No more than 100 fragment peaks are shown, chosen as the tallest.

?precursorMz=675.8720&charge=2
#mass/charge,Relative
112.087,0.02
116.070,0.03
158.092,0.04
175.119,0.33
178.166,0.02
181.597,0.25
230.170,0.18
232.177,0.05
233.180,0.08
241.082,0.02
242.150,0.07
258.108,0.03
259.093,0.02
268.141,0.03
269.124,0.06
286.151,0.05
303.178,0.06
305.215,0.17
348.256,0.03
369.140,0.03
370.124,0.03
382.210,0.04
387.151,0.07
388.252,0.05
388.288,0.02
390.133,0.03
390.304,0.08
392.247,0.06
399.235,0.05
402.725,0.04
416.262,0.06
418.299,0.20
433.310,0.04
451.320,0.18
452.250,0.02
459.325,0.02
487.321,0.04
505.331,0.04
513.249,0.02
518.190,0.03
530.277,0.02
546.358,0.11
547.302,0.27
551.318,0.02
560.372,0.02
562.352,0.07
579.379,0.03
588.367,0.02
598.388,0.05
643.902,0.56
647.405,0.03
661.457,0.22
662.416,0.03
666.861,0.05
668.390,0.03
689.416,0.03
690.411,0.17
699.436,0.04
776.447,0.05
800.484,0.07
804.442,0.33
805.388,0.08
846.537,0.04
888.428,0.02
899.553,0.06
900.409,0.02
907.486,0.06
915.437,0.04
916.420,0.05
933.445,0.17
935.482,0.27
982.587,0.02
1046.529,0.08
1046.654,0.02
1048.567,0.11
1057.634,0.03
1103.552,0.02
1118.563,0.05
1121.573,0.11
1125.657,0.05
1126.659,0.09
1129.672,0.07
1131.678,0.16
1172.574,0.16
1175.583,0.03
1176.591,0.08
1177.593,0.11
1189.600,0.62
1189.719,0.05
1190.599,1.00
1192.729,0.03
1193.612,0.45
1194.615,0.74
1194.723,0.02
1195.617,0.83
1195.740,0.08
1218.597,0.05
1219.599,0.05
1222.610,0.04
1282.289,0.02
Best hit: [TMTpro]-LQEEMLQR (prob. 90%)
Mods: a TMTpro tag on the N-terminus
Chemical formula: C51[13C]7H100N14[15N]2O18S
Calculated mass: 1349.7298 Da
Mass error: -0.2 ppm
Protein match: Vimentin (Vim, P20152)
Protein's organism: Mus musculus
Precursor neutral mass: 1349.729 Da
Ions assigned:
* 175.119 = y1
* 303.178 = y2
* 416.262 = y3
* 547.302 = y4
* 805.388 = y6
* 933.445 = y7
* 418.299 = b1
* 546.358 = b2
* 804.442 = b4
* 935.482 = b5
* 1048.567 = b6
* 158.092 = y1-NH3
* 286.151 = y2-NH3
* 399.235 = y3-NH3
* 530.277 = y4-NH3
* 915.437 = y7-H2O
* 916.420 = y7-NH3
* 390.304 = a1
* 647.405 = a3
* 776.447 = a4
* 907.486 = a5
* 666.861 = precursor-H2O++
* 369.140 = internal QEE-H2O
* 387.151 = internal QEE
* 390.133 = internal EEM
* 518.190 = internal QEEM
* 112.087 = imm R-NH3
* 305.215 = intact tag

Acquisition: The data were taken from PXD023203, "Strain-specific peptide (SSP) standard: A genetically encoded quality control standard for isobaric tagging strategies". Sample source (organism): Mus musculus. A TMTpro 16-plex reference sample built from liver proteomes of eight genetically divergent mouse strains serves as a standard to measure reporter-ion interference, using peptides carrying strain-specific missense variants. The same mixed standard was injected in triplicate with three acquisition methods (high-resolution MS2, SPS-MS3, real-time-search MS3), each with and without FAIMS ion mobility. Experimental condition: material: liver; mixed channels: liver from 8 mouse strains (129S1/SvImJ, A/J, C57BL/6J, CAST/EiJ, NOD/ShiLtJ, NZO/HlLtJ, PWK/PhJ, WSB/EiJ). The peptides result from digestion with trypsin. Fragmentation: HCD; instrument: Orbitrap Eclipse.